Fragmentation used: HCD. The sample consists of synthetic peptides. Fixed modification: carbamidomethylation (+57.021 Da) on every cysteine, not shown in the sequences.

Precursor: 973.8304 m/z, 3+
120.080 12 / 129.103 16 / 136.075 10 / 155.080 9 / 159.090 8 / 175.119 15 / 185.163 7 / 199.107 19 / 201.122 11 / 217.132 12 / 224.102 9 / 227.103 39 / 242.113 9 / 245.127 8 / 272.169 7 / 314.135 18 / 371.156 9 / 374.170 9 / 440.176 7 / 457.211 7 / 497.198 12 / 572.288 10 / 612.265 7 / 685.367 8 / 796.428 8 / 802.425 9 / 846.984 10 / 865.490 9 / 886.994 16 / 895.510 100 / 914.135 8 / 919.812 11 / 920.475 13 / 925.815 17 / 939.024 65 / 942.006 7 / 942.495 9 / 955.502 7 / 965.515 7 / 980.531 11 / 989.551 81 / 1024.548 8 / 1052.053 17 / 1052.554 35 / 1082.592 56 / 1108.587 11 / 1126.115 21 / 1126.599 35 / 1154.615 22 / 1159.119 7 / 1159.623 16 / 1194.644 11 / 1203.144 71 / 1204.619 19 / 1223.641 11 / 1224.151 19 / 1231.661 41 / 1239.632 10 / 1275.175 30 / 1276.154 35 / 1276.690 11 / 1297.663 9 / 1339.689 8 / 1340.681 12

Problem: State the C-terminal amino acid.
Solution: R = arginine.

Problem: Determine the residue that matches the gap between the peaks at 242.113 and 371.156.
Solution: With a residue mass of 129.043, glutamate (E) matches the gap of 129.043.

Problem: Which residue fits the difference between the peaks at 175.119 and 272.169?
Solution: That is a gap of 97.050, so it matches proline (P) (residue mass 97.053).

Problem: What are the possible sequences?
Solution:
  GSPESGPGSWTSPPLLLLSTCPGAARAPR (confidence 99%)

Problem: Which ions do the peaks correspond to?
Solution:
y17++ 895.510
y19++ 989.551
y23++ 1203.144
y18++ 939.024
y20++ 1082.592
y24++ 1231.661
internal-PE 227.103
y25++ 1275.175
y22++ 1154.615
y21++ 1126.115
internal-PE-CO 199.107
internal-SPE 314.135
y27+++ 925.815
y17-NH3++ 886.994
y1 175.119
b6-H2O 497.198
internal-LS 201.122
y19-H2O++ 980.531
y23-NH3++ 1194.644
y11++ 572.288
y12-NH3 1239.632
y16++ 846.984
b3-H2O 224.102
b3 242.113
b4 371.156
internal-GP 155.080
y26++ 1339.689
immonium W 159.090
y13++ 685.367
y9 955.502
y2 272.169
b5-H2O 440.176
b7 612.265